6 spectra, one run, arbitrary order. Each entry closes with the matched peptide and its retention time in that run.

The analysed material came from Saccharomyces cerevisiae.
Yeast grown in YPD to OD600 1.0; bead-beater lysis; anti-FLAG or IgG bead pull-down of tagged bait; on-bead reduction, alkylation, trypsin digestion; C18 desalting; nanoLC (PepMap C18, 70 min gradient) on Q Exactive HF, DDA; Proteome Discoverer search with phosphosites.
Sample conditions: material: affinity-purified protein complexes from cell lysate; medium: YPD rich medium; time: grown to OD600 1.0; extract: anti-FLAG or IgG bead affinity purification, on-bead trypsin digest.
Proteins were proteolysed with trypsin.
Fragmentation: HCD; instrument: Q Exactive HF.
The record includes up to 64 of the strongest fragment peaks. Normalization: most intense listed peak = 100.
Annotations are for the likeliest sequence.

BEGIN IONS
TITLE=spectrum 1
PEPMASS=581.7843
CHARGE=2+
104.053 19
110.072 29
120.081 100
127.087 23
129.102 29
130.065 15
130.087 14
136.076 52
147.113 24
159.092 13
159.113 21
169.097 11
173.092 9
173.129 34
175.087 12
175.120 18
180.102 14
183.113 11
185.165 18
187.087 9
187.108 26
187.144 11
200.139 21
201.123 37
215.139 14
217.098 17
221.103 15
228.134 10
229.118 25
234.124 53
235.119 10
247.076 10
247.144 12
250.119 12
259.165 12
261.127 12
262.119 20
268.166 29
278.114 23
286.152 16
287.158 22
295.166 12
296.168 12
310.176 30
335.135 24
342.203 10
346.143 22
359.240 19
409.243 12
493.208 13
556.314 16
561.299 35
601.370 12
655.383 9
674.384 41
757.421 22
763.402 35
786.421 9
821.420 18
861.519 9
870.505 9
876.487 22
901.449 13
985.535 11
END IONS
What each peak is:
y1+: 147.113
y2+: 310.176
y3+: 409.243
y4+: 556.314
y5+: 655.383
y6+: 786.421
y7+: 901.449
b2+: 262.119
y1-H2O+: 129.102
y1-NH3+: 130.087
a2+: 234.124
internal-DMV: 346.143
internal-FDMV: 493.208
imm M: 104.053
imm F: 120.081
imm Y: 136.076
Assignment: NFDMVFVYK, probability 99%
Elution time: 52.1 minutes

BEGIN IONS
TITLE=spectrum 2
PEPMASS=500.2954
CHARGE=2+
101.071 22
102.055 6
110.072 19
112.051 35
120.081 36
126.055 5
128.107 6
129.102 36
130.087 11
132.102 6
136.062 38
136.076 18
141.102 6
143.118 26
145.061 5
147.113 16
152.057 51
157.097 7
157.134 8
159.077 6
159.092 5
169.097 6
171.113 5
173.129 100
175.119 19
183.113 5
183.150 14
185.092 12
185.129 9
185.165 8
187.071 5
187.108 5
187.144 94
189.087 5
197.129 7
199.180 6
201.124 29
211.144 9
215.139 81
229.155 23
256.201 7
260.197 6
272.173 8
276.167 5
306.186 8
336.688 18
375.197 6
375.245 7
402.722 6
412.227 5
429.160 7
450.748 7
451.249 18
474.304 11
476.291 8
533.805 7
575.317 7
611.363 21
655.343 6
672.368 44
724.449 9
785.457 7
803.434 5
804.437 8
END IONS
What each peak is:
y1+: 147.113
y3+: 375.197
y5+: 575.317
y6+: 672.368
y6++: 336.688
y7+: 785.457
b2+: 215.139
y1-H2O+: 129.102
y1-NH3+: 130.087
y6-NH3+: 655.343
b2-H2O+: 197.129
a2+: 187.144
Assignment: TLIPSLNNK, probability 95%
Elution time: 19.8 minutes

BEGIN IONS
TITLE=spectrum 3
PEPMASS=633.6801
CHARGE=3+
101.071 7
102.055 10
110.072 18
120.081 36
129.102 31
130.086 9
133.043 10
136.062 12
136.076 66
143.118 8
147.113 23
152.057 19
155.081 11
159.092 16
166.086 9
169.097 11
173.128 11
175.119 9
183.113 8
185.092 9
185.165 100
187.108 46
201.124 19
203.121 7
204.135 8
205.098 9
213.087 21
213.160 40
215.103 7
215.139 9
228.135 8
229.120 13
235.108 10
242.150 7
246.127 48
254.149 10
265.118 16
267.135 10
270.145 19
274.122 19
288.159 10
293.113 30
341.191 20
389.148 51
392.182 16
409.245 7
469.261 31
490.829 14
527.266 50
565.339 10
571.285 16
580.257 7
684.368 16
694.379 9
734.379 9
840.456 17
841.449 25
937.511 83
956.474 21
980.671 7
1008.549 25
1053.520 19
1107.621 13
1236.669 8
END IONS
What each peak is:
y1+: 147.113
y2+: 204.135
y3+: 341.191
y5+: 571.285
y6+: 684.368
y8+: 840.456
y9+: 937.511
y9++: 469.261
y10+: 1008.549
y11+: 1107.621
y12+: 1236.669
b2+: 213.160
y1-H2O+: 129.102
y1-NH3+: 130.086
y2-NH3+: 187.108
a2+: 185.165
internal-PG: 155.081
internal-AP: 169.097
internal-SI-CO: 173.128
internal-SI-H2O: 183.113
internal-SI: 201.124
internal-LT: 215.139
internal-EV: 229.120
internal-PGV: 254.149
internal-YE-CO: 265.118
internal-YE: 293.113
internal-YEV: 392.182
imm E: 102.055
imm H: 110.072
imm Y: 136.076
Assignment: LVSSIYEVAPGVLTEHGK, probability 99%
Elution time: 42.6 minutes

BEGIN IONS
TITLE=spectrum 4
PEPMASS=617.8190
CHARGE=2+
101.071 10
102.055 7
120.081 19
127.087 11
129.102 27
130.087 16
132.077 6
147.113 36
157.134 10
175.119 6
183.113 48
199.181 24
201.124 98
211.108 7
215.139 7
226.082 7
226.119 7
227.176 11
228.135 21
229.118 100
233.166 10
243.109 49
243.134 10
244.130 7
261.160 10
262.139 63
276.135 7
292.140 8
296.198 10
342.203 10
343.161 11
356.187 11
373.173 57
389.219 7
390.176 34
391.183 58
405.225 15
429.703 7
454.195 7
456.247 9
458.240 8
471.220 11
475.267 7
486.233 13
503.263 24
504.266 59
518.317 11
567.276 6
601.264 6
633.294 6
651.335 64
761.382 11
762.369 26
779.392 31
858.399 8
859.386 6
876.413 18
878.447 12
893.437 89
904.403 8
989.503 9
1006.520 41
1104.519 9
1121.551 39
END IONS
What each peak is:
y1+: 147.113
y2+: 262.139
y3+: 391.183
y4+: 504.266
y5+: 651.335
y6+: 779.392
y7+: 893.437
y8+: 1006.520
y9+: 1121.551
b2+: 229.118
b3+: 342.203
b4+: 456.247
y1-H2O+: 129.102
y1-NH3+: 130.087
y2-H2O+: 244.130
y3-H2O+: 373.173
y6-H2O+: 761.382
y6-NH3+: 762.369
y7-NH3+: 876.413
y8-NH3+: 989.503
y9-NH3+: 1104.519
b2-H2O+: 211.108
b5-NH3+: 567.276
a2+: 201.124
internal-IE-CO: 215.139
internal-IN: 228.135
internal-FI-CO: 233.166
internal-NQ: 243.109
internal-IE: 243.134
internal-FI: 261.160
internal-QF: 276.135
internal-DIN: 343.161
internal-QFI: 389.219
internal-NQF: 390.176
internal-DINQ: 471.220
internal-INQF: 503.263
imm Q: 101.071
imm E: 102.055
imm F: 120.081
Assignment: LDINQFIEDK, probability 99%
Elution time: 50.9 minutes

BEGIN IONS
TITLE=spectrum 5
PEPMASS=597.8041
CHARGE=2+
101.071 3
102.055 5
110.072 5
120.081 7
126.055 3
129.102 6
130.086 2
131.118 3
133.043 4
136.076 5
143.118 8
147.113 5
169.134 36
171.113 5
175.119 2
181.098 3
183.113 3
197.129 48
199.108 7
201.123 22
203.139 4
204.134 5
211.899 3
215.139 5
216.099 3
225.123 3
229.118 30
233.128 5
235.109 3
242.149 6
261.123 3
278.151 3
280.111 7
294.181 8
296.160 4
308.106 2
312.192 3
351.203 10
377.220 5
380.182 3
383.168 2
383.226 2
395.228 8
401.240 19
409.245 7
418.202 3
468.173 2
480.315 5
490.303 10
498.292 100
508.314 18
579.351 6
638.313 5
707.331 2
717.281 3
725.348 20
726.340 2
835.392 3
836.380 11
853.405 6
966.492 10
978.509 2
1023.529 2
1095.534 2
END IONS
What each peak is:
y1+: 147.113
y2+: 204.134
y3+: 351.203
y6+: 638.313
y7+: 725.348
y8+: 853.405
y9+: 966.492
y10+: 1095.534
b2+: 229.118
y1-H2O+: 129.102
y1-NH3+: 130.086
y7-H2O+: 707.331
y8-H2O+: 835.392
y8-NH3+: 836.380
y8-H2O++: 418.202
a2+: 201.123
imm Q: 101.071
imm E: 102.055
imm F: 120.081
Assignment: VEIQSGTEFGK, probability 99%
Elution time: 14.4 minutes

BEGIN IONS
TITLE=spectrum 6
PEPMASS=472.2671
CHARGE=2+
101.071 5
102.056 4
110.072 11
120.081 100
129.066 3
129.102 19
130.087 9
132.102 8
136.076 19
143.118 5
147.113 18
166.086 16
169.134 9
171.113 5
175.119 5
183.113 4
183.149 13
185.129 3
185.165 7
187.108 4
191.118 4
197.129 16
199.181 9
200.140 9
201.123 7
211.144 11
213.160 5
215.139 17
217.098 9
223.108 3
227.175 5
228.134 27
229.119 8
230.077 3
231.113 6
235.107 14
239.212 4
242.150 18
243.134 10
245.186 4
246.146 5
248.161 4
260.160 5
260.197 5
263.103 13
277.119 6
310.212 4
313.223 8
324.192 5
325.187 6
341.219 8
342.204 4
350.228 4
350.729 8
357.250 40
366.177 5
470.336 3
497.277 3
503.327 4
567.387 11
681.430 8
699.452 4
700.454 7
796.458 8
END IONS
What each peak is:
y1+: 147.113
y2+: 260.197
y3+: 357.250
y4+: 470.336
y5+: 567.387
y6+: 681.430
y6++: 341.219
y7+: 796.458
b2+: 263.103
y1-H2O+: 129.102
y1-NH3+: 130.087
a2+: 235.107
internal-NPL: 325.187
imm F: 120.081
Assignment: FDNPLPIK, probability 99%
Elution time: 28.6 minutes